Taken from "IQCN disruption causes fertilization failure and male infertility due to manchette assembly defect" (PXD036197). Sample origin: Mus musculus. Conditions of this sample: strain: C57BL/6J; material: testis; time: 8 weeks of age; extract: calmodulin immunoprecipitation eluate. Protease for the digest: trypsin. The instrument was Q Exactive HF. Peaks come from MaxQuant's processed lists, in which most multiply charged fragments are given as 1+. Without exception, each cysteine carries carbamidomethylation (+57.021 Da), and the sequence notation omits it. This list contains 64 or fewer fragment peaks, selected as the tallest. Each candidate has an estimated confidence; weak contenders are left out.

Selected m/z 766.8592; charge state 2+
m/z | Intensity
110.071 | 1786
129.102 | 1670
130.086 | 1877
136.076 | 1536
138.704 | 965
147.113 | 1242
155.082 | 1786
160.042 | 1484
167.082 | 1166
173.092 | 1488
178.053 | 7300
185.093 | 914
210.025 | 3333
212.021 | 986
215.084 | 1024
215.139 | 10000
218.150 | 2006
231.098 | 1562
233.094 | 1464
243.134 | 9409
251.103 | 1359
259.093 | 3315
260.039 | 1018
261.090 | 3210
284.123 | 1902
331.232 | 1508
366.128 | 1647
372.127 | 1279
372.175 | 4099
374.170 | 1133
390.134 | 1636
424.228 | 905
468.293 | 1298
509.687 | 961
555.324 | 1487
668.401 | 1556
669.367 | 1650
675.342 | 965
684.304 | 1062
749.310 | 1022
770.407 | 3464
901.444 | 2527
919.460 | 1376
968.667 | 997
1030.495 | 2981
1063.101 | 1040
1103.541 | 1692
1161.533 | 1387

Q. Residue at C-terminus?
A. Lysine (K)

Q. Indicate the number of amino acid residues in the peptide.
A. Residues: 13.

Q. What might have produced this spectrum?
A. IEEMEMTNSHLAK
Estimated confidence: very high

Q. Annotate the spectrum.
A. y1 147.11, y2 218.15, y3 331.23, y4 468.29, y5 555.32, y6 669.37, y7 770.41, y8 901.44, y9 1030.50, y10 1161.53, b2 243.13, b3 372.18, y1-H2O 129.10, y1-NH3 130.09, a2 215.14, internal MT-H2O 215.08, internal EE-CO 231.10, internal MT 233.09, internal EE 259.09, internal EM 261.09, internal EEM 390.13, immonium H 110.07

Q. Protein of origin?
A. Leucine-rich repeat flightless-interacting protein 2 (Lrrfip2, Q91WK0), residues 387 to 399.

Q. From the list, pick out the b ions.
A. b2 and b3.

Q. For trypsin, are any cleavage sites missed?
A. Missed sites: 0.